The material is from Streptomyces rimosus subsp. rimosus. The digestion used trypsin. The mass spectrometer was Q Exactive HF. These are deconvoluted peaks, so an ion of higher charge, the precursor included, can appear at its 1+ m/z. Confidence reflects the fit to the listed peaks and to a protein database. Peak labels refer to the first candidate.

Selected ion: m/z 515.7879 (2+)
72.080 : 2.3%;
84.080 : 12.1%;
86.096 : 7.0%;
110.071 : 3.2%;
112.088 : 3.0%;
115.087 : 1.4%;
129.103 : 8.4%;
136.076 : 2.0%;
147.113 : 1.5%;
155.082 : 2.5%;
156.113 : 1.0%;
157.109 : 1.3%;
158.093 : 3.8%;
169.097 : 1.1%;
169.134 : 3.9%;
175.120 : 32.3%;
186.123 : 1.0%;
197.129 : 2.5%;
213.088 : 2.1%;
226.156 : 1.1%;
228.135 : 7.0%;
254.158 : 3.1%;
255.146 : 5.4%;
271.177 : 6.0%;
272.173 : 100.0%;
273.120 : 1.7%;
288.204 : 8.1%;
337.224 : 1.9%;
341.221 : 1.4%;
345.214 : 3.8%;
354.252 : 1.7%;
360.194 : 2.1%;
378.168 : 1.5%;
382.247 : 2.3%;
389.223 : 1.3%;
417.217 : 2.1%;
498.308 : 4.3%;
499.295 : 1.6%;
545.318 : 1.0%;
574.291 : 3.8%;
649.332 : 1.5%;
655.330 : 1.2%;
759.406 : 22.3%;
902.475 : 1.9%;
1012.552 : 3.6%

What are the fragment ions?
y1 at 175.120 | y2 at 272.173 | y5 at 649.332 | y8 at 902.475 | b2 at 186.123 | b4 at 382.247 | b7 at 759.406 | y1-H2O at 157.109 | y1-NH3 at 158.093 | y2-NH3 at 255.146 | b2-NH3 at 169.097 | a4 at 354.252 | internal-GP at 155.082 | internal-PV-CO at 169.134 | internal-PV at 197.129 | internal-DP at 213.088 | internal-PVY at 360.194 | internal-YVD at 378.168 | internal-GPVY at 417.217 | internal-PVYVD at 574.291 | imm V at 72.080 | imm K-NH3 at 84.080 | imm R-NH3 at 112.088 | imm Y at 136.076

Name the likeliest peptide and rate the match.
KGPVYVDPR [very strong]

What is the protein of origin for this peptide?
DUF5129 domain-containing protein (SRIMR7_04930, A0ABY3YVE8), residues 57 to 65.

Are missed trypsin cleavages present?
Number missed: 1, directly after K1.

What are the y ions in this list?
y1, y2, y5 and y8.

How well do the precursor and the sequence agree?
theoretical_mz=515.7876; error=+0.5 ppm.